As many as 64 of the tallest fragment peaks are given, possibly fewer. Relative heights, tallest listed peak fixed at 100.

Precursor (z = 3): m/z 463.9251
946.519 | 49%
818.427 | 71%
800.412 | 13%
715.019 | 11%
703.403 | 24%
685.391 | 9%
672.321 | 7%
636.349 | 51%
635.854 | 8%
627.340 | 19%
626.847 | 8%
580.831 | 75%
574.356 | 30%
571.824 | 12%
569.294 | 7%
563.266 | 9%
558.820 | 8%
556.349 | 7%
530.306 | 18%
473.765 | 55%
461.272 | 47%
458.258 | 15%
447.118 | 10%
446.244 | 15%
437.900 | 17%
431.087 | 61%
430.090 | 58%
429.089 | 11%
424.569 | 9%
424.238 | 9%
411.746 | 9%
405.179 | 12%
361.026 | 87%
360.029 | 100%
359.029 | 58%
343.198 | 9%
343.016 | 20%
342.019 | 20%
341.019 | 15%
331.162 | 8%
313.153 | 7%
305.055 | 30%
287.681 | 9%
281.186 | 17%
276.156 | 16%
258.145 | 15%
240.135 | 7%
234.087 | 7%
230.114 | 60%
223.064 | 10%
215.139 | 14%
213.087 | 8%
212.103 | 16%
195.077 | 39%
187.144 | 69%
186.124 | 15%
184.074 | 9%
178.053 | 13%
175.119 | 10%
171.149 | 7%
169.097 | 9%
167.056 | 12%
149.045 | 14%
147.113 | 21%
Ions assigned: [(147.113, "y(1) +K"), (276.156, "y(2) +E"), (461.272, "y(3) +K[Carbamidomethyl]"), (574.356, "y(4) +L"), (287.681, "y(4)++"), (703.403, "y(5) +E"), (818.427, "y(6) +D"), (946.519, "y(7) +K"), (473.765, "y(7)++"), (530.306, "y(8)++ +L"), (580.831, "y(9)++ +T"), (230.114, "b(2) +TQ"), (331.162, "b(3) +T"), (258.145, "y(2)-H2O"), (556.349, "y(4)-H2O"), (685.391, "y(5)-H2O"), (343.198, "y(5)-H2O++"), (800.412, "y(6)-H2O"), (571.824, "y(9)-H2O++"), (635.854, "y(10)-H2O++"), (636.349, "y(10)-NH3++"), (212.103, "b(2)-H2O"), (213.087, "b(2)-NH3"), (313.153, "b(3)-H2O"), (187.144, "TL-CO internal"), (215.139, "TL internal"), (458.258, "TLKD internal")]
First choice: TQTLKDELK[Carbamidomethyl]EK
Match probability: 0.90
Other candidates: none
Mods: carbamidomethylation on K9; Theoretical neutral mass: 1388.7511 Da; Precursor mass error: +1.7 ppm; Bond coverage: 9 of 10; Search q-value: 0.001; Source protein: Prostaglandin-H2 D-isomerase (Ptgds, O09114); Observed mass: 1388.753 Da; Order not fixed by the main ion series: T1-Q2

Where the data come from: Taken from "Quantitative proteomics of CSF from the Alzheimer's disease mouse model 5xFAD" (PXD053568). Sample species: Mus musculus. The study tests how amyloid pathology in the 5xFAD Alzheimer's disease mouse model changes the cerebrospinal fluid proteome, using an improved CSF collection method. CSF from 7-month-old 5xFAD mice and wild-type littermates (n = 5 each) was analysed by label-free LC-MS/MS with both data-dependent and data-independent acquisition. Sample conditions: material: cerebrospinal fluid. The digest was prepared with trypsin. Fragment spectra were generated by HCD and measured on Q Exactive HF.